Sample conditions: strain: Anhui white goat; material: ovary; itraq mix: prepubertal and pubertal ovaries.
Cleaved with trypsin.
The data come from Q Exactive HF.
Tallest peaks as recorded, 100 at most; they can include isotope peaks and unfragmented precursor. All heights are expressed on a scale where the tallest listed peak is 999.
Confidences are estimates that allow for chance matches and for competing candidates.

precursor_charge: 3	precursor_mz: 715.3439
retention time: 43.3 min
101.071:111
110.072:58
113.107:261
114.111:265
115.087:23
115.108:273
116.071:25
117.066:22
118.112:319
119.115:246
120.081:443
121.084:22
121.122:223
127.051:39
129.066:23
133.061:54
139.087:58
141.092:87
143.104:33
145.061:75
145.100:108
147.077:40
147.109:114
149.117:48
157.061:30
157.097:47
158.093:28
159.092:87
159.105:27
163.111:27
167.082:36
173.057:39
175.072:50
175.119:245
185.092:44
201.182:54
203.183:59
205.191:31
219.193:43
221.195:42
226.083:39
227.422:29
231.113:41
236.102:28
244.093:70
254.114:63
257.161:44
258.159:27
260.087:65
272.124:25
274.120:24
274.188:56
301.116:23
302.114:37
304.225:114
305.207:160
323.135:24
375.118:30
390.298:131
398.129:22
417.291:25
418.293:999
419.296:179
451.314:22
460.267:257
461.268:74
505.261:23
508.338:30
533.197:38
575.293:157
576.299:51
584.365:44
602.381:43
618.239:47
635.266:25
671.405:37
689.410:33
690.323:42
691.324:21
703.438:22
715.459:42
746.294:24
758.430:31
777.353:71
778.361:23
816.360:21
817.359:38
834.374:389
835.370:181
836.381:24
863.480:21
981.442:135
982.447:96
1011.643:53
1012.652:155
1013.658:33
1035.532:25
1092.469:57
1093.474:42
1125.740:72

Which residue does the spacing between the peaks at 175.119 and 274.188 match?
Between the peaks lies a gap of 99.069, matching valine (V), for which the residue mass is 99.068.

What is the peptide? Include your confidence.
(itraq8)-LPSSSSGDQFGSDDWVR (confidence 0.99)

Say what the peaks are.
175.119 y1; 274.188 y2; 460.267 y3; 575.293 y4; 690.323 y5; 777.353 y6; 834.374 y7; 981.442 y8; 418.293 b1; 602.381 b3; 689.410 b4; 863.480 b6; 1035.532 b8; 158.093 y1-NH3; 257.161 y2-NH3; 816.360 y7-H2O; 1092.469 y9-NH3; 584.365 b3-H2O; 671.405 b4-H2O; 758.430 b5-H2O; 390.298 a1; 117.066 internal SG-CO; 127.051 internal SG-H2O; 145.061 internal SG; 147.077 internal SS-CO; 157.061 internal SS-H2O; 157.097 internal PS-CO; 167.082 internal PS-H2O; 173.057 internal GD; 175.072 internal SS; 185.092 internal PS; 244.093 internal DQ; 254.114 internal PSS-H2O; 260.087 internal SGD; 272.124 internal PSS; 274.120 internal DW-CO; 301.116 internal GDQ; 302.114 internal DW; 101.071 imm. Q; 159.092 imm. W; 113.107 reporter; 114.111 reporter; 115.108 reporter; 118.112 reporter; 119.115 reporter; 121.122 reporter; 419.296 b1 iso1; 461.268 y3 iso1; 576.299 y4 iso1; 691.324 y5 iso1; 778.361 y6 iso1; 835.370 y7 iso1; 836.381 y7 iso2; 982.447 y8 iso1; 1093.474 y9-NH3 iso1

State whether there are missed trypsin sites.
No.

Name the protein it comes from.
Beta-sarcoglycan (SGCB, A0A452G4T8), residues 270 to 286; number of other genes with the same peptide: 1.